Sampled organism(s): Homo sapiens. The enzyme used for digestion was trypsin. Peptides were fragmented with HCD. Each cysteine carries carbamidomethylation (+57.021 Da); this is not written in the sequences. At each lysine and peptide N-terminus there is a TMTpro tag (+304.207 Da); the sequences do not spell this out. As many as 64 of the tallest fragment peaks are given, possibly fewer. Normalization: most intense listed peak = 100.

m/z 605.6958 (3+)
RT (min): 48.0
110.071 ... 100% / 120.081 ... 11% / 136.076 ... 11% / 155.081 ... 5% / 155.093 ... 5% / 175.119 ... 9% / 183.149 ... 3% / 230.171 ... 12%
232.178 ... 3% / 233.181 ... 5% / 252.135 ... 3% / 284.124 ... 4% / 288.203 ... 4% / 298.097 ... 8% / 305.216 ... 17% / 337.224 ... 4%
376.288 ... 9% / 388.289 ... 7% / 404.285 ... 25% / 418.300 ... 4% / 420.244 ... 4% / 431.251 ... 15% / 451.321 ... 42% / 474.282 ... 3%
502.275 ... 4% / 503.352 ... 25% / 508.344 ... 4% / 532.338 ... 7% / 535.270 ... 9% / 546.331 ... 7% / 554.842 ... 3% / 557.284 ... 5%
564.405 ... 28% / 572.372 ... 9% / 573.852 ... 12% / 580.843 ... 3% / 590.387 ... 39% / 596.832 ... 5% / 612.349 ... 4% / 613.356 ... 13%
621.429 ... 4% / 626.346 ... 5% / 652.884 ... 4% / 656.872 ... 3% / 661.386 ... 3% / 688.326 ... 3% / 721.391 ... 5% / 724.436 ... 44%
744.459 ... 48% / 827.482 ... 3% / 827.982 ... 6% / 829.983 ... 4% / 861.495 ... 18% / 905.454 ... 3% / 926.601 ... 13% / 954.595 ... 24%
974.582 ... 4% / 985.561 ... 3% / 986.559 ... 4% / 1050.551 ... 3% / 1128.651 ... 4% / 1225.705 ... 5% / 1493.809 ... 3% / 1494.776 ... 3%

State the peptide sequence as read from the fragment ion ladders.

Since the precursor at m/z 605.6958 has charge 3+, its neutral mass is 1814.066 Da.

y ions read from the C-terminal end; the starting point is water plus a proton (19.018):
y1 451.321: +432.303 = K(+304.21)
y2 564.405: +113.084 = L/I
y3 724.436: +160.031 = C(+57.02)
y4 861.495: +137.059 = H
y5 974.582: +113.087 = L/I
y7 1128.651: +154.069 = a gap that could be G + P
y8 1225.705: +97.054 = P
From the last y ion to the whole peptide (MH+): 589.37 = a gap that could be E + R, or V + W, after taking off the terminal +304.21

The b-ion series, read from the N-terminus, with a start of 1.007 (one proton):
b1 404.285: +403.278 = V with the terminal +304.21
b2 503.352: +99.067 = V
b3 590.387: +87.035 = S
b5 744.459: +154.072 = a gap that could be G + P
b7 954.595: +210.136 = a gap that could be L/I + P

Given the precursor mass, the b ion at 744.459 and the y ion at 1128.651 break bonds that are 57.03 apart: G
Given the precursor mass, the b ion at 744.459 and the y ion at 974.582 break bonds that are 97.04 apart: P

Peptide matched to the spectrum: VVSPGPLHCLK, computed mass 1814.073 Da. The mass differences alone cannot distinguish L from I.

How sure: strong
Annotated peaks: Imm-H (110.071), b5 (744.459), y3 (724.436), y1 (451.321), b3 (590.387), y2 (564.405), b2 (503.352), b1 (404.285), b7 (954.595), y4 (861.495), intact tag (305.216), y4^2 (431.251), y8^2 (613.356), a7 (926.601), a1 (376.288), b3-H2O (572.372), internal HC (298.097), b8^2 (546.331), internal PG (155.081), y8 (1225.705), b9^2 (626.346), y5 (974.582), internal PGPLH (502.275), y7 (1128.651), y9^2 (656.872), internal PGP (252.135)